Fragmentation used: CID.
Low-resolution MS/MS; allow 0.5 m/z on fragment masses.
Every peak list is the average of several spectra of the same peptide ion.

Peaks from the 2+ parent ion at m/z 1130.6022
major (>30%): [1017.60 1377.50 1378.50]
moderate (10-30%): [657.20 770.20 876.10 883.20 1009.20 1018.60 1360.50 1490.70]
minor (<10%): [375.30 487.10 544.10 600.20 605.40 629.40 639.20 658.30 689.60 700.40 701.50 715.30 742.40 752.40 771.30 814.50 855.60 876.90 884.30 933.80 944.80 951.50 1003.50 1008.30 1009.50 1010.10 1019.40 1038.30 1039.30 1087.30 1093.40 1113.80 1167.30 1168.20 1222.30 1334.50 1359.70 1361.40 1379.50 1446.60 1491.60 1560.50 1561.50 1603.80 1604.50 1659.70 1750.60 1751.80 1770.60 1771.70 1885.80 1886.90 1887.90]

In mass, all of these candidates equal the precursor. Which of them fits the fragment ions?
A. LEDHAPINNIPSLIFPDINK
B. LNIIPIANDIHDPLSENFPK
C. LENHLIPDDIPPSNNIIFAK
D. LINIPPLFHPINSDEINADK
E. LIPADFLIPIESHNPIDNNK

E, namely LIPADFLIPIESHNPIDNNK. Matched b and y ions by option: 4 for A, 3 for B, 5 for C, 3 for D and 23 for E.

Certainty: near certain
Peak identities: 639.20 is b(6)-H2O+; 657.20 is b(6)+; 658.30 is b(6)+ isotope; 700.40 is y(6)+; 701.50 is y(6)+ isotope; 742.40 is a(7)+; 752.40 is b(7)-H2O+; 770.20 is b(7)+; 771.30 is b(7)+ isotope; 876.10 is y(15)++; 883.20 is b(8)+; 884.30 is b(8)+ isotope; 951.50 is y(8)+; 1017.60 is y(18)++; 1038.30 is y(9)+; 1039.30 is y(9)+ isotope; 1093.40 is b(10)+; 1167.30 is y(10)+; 1168.20 is y(10)+ isotope; 1360.50 is y(12)-NH3+; 1361.40 is y(12)-NH3+ isotope; 1377.50 is y(12)+; 1378.50 is y(12)+ isotope; 1446.60 is b(13)+; 1490.70 is y(13)+; 1491.60 is y(13)+ isotope; 1560.50 is b(14)+; 1561.50 is b(14)+ isotope; 1603.80 is y(14)+; 1750.60 is y(15)+; 1885.80 is b(17)+; 1886.90 is b(17)+ isotope